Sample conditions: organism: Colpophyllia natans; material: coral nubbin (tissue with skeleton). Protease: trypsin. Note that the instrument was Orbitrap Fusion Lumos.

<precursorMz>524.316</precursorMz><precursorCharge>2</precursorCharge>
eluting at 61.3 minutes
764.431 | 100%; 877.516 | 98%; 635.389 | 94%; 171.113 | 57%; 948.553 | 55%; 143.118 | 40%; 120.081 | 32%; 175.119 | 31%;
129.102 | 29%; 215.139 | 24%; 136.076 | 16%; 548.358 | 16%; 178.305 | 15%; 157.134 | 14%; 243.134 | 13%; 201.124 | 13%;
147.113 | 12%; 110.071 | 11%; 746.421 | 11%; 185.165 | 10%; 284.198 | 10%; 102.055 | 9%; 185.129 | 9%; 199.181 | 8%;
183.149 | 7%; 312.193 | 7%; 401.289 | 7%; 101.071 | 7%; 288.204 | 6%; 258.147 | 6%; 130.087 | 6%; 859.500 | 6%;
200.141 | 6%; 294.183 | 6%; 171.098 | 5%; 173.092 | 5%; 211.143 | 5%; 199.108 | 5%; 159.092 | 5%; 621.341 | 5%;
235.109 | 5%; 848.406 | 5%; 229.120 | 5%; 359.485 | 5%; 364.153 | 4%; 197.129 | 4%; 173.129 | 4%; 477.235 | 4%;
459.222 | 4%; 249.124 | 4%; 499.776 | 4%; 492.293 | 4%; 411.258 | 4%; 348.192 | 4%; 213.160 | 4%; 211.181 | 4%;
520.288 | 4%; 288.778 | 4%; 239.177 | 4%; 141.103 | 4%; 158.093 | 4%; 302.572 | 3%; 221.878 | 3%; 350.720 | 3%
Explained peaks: 175.119 y1 +R | 288.204 y2 +L | 401.289 y3 +L | 548.358 y4 +F | 635.389 y5 +S | 764.431 y6 +E | 877.516 y7 +L | 948.553 y8 +A | 171.113 b2 +VA | 284.198 b3 +L | 158.093 y1-NH3 | 746.421 y6-H2O | 859.500 y7-H2O | 143.118 a2 | 157.134 int AL-CO | 185.129 int AL | 215.139 int LE-CO | 235.109 int SF | 243.134 int LE | 348.192 int SFL | 364.153 int ESF | 477.235 int LESF | 102.055 imm. E | 120.081 imm. F
Sequence: VALESFLLR, probability 99%
Mods: none; Theoretical neutral mass: 1046.6124 Da; Cleavages seen: 8 of 8; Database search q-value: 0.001; Measured neutral mass: 1046.617 Da; Stretches of unproven order: none